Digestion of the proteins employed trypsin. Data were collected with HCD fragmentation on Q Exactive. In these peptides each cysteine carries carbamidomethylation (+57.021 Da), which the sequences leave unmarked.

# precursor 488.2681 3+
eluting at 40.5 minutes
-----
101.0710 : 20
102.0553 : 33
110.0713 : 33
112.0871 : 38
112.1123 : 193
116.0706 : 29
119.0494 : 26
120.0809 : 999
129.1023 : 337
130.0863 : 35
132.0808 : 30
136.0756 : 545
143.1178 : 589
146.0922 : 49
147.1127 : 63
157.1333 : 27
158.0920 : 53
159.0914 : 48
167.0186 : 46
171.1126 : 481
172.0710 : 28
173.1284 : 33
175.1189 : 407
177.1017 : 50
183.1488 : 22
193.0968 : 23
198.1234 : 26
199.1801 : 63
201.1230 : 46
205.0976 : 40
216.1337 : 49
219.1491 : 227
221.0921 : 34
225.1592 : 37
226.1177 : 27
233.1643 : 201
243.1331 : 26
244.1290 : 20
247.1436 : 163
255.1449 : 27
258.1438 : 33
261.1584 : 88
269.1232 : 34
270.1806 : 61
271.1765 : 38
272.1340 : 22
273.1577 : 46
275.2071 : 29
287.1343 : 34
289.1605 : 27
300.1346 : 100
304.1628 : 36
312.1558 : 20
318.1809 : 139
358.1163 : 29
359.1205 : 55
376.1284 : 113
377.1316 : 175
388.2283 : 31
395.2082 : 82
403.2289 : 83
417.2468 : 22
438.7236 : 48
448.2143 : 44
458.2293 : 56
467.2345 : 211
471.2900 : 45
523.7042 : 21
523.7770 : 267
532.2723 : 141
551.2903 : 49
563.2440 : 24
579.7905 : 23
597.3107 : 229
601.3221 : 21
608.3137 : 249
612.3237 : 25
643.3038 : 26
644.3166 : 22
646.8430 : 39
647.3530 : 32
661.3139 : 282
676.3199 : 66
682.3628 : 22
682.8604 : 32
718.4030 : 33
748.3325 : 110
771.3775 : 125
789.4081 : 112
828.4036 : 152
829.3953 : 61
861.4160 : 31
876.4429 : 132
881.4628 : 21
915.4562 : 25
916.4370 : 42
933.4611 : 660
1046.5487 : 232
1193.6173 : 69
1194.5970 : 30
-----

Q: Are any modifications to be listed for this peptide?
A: No.

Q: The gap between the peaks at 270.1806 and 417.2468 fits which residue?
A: Subtraction gives 147.0662, which matches the residue mass of phenylalanine (F) (147.0684).

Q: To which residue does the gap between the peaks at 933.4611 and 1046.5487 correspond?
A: The gap equals 113.0876 and corresponds to leucine or isoleucine (L/I), which has a residue mass of 113.0841.

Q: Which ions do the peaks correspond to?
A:
102.0553 imm(E)
112.0871 imm(R-NH3)
120.0809 imm(F)
143.1178 a2
158.0920 y1-NH3
171.1126 b2
175.1189 y1
198.1234 SK-H2O internal
216.1337 SK internal
219.1491 VF-CO internal
233.1643 FL-CO internal
247.1436 VF internal
255.1449 GSK-H2O internal
258.1438 KE internal
261.1584 FL internal
270.1806 b3
273.1577 GSK internal
287.1343 y2-NH3
304.1628 y2
318.1809 AVF internal
395.2082 y6(2+)
403.2289 y3
417.2468 b4
438.7236 y7(2+)
458.2293 y8-H2O(2+)
467.2345 y8(2+)
523.7770 y9(2+)
532.2723 y4
597.3107 y10(2+)
643.3038 y5-H2O
646.8430 y11(2+)
661.3139 y5
682.3628 y12(2+)
682.8604 y12(2+) isotope
789.4081 y6
876.4429 y7
915.4562 y8-H2O
916.4370 y8-NH3
933.4611 y8
1046.5487 y9
1193.6173 y10

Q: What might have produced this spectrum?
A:
1) VAVFLGSKEEVER (99%)

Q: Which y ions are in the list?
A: y1, y2, y3, y4, y5, y6, y7, y8, y9, y10, y11 and y12.

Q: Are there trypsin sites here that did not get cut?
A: The count is 1, after K8.

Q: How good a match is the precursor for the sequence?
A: From the calculated m/z, 488.2682, an error of -0.2 ppm follows.

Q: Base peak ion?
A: Peak m/z 120.0809 -> imm(F): the immonium ion of phenylalanine.